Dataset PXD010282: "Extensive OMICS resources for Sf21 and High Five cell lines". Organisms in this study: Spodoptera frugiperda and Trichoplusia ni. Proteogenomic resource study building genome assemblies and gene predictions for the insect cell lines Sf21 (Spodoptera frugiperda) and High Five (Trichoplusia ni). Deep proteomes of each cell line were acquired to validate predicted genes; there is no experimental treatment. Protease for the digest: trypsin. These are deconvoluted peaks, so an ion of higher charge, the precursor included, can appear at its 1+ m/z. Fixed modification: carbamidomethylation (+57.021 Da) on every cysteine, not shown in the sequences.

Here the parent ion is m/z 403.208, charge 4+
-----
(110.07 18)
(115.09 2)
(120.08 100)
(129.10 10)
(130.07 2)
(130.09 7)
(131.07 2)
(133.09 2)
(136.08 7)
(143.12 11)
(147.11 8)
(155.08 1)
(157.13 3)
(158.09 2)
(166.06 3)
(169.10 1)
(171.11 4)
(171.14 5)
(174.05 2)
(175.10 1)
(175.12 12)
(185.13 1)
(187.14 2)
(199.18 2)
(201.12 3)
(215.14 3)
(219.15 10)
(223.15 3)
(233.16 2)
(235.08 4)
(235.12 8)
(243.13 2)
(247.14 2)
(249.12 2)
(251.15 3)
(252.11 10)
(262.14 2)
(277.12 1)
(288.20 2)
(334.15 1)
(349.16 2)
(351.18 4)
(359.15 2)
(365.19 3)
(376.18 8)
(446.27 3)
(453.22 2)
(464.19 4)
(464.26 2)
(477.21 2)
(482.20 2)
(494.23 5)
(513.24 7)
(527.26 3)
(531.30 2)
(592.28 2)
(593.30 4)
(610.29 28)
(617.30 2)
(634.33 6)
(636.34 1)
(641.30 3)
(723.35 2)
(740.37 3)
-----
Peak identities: y1 at 147.11, y2 at 262.14, y3 at 376.18, y4 at 513.24, y5 at 610.29, b2 at 247.14, b6 at 740.37, y1-H2O at 129.10, y1-NH3 at 130.09, y3-NH3 at 359.15, y5-H2O at 592.28, b6-NH3 at 723.35, a2 at 219.15, int. IE-CO at 215.14, int. HI-CO at 223.15, int. PH at 235.12, int. IE at 243.13, int. EF-CO at 249.12, int. HI at 251.15, int. NH at 252.11, int. EF at 277.12, int. PHN at 349.16, int. VNH at 351.18, int. NHI at 365.19, int. PHND at 464.19, int. NHIE at 494.23, int. HIEF at 527.26, Imm-H at 110.07, Imm-F at 120.08
Match: FVNHIEFLPHNDK, 0.99
Monoisotopic mass: 1608.8049 Da
Share of listed intensity explained: 71%
Bond coverage: 7 of 12
Taxon: Spodoptera frugiperda
Peptide ends: one end was not made by the enzyme
Order taken from the database: F1-V2, N3-E6, F7-L8